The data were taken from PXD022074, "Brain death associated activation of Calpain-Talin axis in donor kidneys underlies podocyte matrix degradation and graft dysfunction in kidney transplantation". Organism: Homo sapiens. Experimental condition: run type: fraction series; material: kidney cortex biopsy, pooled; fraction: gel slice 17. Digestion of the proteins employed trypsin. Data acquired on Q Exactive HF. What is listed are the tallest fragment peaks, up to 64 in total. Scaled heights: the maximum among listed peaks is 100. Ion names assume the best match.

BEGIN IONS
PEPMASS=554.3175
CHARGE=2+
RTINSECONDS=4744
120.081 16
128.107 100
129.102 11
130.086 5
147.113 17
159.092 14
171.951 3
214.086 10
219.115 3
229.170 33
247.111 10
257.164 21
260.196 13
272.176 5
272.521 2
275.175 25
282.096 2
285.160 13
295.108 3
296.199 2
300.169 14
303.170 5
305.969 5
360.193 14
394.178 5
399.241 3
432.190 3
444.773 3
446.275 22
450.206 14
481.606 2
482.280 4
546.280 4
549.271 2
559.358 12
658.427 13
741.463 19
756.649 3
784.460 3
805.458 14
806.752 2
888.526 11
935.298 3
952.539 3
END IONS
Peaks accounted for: 147.113 = y1 +K, 260.196 = y2 +L, 446.275 = y3 +W, 559.358 = y4 +L, 658.427 = y5 +V, 805.458 = y6 +M[+15.9949], 952.539 = y7 +F, 303.170 = b2 +[+42.0106]-LF, 450.206 = b3 +M[+15.9949], 549.271 = b4 +V, 129.102 = y1-18, 130.086 = y1-17, 741.463 = y6-64, 888.526 = y7-64, 285.160 = b2-18, 432.190 = b3-18, 128.107 = a1, 275.175 = a2, 219.115 = internal-M[+15.9949]V-28, 247.111 = internal-M[+15.9949]V, 272.176 = internal-LW-28, 295.108 = internal-FM[+15.9949], 300.169 = internal-LW, 360.193 = internal-M[+15.9949]VL, 394.178 = internal-FM[+15.9949]V, 399.241 = internal-VLW, 120.081 = Imm-F, 159.092 = Imm-W
Peptide: [+42.0106]-LFM[+15.9949]VLWLK 0.85
Calculated mass: 1106.6198 Da | Precursor mass error: +0.6 ppm | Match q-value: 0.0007 | Measured neutral mass: 1106.620 Da | Stretches of unproven order: none